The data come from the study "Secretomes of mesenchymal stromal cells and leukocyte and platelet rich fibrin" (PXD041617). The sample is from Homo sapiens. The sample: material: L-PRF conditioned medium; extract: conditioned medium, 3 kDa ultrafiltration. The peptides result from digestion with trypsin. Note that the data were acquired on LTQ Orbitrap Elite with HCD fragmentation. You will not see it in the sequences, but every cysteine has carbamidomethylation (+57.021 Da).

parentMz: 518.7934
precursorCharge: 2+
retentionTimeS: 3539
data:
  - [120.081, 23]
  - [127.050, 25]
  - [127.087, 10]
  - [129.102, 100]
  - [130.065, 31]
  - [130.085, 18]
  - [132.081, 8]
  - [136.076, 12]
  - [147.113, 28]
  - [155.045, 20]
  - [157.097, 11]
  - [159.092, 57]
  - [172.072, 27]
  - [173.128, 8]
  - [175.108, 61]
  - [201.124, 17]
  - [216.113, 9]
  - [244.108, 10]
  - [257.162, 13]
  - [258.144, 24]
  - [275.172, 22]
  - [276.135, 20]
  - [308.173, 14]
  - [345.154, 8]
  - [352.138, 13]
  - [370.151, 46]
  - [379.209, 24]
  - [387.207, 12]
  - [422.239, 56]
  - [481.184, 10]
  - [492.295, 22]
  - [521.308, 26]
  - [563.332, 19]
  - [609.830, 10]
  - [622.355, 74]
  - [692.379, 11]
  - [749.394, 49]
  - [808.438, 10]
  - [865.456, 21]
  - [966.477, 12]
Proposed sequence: VAHALAEGLGV 0.99
PTMs: none | Elemental formula: C46H77N13O14 | Theoretical neutral mass: 1035.5713 Da | Precursor error: +0.9 ppm | Explained intensity: 21% | Bond coverage: 7 of 10 | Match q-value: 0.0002 | Protein match: Triosephosphate isomerase (TPI1, P60174) | Protein positions: 114-124 | Protein's organism: Homo sapiens
Fragment matches: 175.108 -> y2 +GV, 308.173 -> b3 +VAH, 379.209 -> b4 +A, 492.295 -> b5 +L, 563.332 -> b6 +A, 692.379 -> b7 +E, 749.394 -> b8 +G, 157.097 -> y2-H2O